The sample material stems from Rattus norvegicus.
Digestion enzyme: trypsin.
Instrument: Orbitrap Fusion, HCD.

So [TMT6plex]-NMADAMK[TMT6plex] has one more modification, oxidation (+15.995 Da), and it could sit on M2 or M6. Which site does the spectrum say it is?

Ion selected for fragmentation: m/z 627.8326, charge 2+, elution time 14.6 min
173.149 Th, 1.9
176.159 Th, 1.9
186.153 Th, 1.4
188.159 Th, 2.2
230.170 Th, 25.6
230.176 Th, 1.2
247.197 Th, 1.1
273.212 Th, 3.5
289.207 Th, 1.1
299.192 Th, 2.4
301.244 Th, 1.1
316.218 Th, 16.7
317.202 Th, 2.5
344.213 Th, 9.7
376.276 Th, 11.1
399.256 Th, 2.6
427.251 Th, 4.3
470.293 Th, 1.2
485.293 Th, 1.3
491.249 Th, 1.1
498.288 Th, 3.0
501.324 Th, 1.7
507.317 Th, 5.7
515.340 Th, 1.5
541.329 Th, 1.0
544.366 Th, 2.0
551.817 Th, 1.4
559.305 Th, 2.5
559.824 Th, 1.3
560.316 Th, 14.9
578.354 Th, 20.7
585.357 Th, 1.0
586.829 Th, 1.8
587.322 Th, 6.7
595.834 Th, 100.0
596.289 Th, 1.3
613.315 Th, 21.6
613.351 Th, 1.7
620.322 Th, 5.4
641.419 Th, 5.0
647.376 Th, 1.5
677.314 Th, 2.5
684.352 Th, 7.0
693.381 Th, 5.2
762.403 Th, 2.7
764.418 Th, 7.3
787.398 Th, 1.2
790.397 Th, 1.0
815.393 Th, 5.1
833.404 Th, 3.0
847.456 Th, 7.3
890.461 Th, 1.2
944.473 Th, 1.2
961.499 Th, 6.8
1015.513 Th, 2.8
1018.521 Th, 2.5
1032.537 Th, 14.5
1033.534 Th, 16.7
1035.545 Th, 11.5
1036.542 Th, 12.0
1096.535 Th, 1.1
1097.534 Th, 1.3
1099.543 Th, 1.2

Site = M2; peptide = [TMT6plex]-NM[Oxidation]ADAMK[TMT6plex]. Placement on M2 fits y2 at 507.317, y3 at 578.354 and y5 at 764.418; placement on M6 does not.

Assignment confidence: confident, 99%
Peak identities:
376.276	y1 +K[TMT6plex]
507.317	y2 +M
578.354	y3 +A
693.381	y4 +D
764.418	y5 +A
344.213	b1 +[TMT6plex]-N
491.249	b2 +M[Oxidation]
677.314	b4 +AD
847.456	y6-64
427.251	b2-64
498.288	b3-64
613.315	b4-64
684.352	b5-64
815.393	b6-64
316.218	a1
595.834	parent-64^2+
230.170	cleaved tag